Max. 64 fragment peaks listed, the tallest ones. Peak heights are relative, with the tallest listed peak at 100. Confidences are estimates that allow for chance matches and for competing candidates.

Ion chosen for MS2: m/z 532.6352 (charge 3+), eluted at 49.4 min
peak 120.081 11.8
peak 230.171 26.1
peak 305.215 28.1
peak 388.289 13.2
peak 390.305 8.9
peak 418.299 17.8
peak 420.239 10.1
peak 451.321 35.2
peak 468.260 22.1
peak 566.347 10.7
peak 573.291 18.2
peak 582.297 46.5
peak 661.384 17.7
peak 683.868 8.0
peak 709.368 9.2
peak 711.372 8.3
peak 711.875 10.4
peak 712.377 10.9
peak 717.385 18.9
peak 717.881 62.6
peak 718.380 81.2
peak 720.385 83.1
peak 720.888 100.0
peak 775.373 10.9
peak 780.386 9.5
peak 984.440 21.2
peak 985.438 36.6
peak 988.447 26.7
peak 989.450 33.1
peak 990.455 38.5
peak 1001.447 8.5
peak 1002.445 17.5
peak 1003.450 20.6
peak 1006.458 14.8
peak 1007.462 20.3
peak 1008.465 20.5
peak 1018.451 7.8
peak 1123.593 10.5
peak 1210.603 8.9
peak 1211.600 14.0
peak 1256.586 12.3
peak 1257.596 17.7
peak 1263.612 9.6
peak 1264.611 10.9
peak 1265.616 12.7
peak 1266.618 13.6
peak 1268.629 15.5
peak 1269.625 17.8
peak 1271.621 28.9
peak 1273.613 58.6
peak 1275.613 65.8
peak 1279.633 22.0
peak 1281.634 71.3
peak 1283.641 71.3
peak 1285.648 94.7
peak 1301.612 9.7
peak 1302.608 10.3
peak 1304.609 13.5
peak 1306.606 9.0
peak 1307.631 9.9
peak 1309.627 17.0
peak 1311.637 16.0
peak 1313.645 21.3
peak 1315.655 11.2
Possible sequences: not identified

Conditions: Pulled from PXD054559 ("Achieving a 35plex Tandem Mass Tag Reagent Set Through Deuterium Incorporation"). Species sampled: Homo sapiens. Recorded for this sample: material: cells. Cleavage enzyme: trypsin. Dissociation method: HCD.